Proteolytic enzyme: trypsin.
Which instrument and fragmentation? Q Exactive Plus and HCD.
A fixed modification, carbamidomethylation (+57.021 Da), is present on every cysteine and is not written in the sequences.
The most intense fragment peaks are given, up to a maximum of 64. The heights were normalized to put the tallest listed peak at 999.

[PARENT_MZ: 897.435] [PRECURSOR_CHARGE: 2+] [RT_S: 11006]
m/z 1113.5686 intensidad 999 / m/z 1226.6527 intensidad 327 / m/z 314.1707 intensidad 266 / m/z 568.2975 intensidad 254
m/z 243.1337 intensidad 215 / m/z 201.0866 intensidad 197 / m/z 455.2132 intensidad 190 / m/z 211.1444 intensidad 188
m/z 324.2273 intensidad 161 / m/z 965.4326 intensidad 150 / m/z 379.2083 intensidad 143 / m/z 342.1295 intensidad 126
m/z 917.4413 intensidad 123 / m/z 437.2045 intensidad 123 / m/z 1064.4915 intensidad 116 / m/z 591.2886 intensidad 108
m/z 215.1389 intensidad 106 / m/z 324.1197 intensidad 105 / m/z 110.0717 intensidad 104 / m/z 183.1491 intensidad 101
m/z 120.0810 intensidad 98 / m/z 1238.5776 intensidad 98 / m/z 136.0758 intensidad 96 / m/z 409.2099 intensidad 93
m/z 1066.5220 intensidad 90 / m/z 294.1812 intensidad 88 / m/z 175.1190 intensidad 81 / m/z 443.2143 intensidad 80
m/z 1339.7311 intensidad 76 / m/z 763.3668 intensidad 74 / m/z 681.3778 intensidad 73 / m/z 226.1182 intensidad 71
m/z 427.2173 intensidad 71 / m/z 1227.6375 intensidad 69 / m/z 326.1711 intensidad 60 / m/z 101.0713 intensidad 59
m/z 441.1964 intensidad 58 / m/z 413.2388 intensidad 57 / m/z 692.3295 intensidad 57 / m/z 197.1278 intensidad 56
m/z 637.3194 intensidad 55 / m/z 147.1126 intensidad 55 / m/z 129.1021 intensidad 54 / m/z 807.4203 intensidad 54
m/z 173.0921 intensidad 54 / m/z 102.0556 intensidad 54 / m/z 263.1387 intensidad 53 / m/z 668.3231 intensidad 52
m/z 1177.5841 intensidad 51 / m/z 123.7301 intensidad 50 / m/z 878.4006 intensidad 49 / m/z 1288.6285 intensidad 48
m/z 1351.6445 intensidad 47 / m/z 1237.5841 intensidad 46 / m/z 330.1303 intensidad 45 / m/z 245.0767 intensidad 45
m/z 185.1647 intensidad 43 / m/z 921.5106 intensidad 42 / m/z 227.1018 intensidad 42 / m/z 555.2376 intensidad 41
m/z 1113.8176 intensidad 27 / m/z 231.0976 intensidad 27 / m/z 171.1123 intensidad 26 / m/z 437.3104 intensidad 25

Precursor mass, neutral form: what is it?
1792.855 Da, i.e. (m/z − 1.00728) × 2.

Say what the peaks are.
| m/z | ion |
|---|---|
| 101.07 | imm(Q) |
| 102.06 | imm(E) |
| 120.08 | imm(F) |
| 129.10 | y(1)-18 |
| 147.11 | y(1) |
| 215.14 | a(2) |
| 243.13 | b(2) |
| 294.18 | y(2) |
| 314.17 | b(3) |
| 330.13 | EAE internal |
| 409.21 | y(3) |
| 443.21 | b(4) |
| 637.32 | y(5) |
| 807.42 | y(7) |
| 1066.52 | y(9) |
| 1238.58 | y(11) |
| 1351.64 | y(12) |

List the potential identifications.
- LEAELGN[Deamidated]MQGLVEDFK, probability 95%

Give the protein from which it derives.
Keratin, type II cytoskeletal 8 (KRT8, P05787), residues 161 to 176.

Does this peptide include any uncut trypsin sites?
No.

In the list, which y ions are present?
y1, y2, y3, y5, y7, y9, y11 and y12.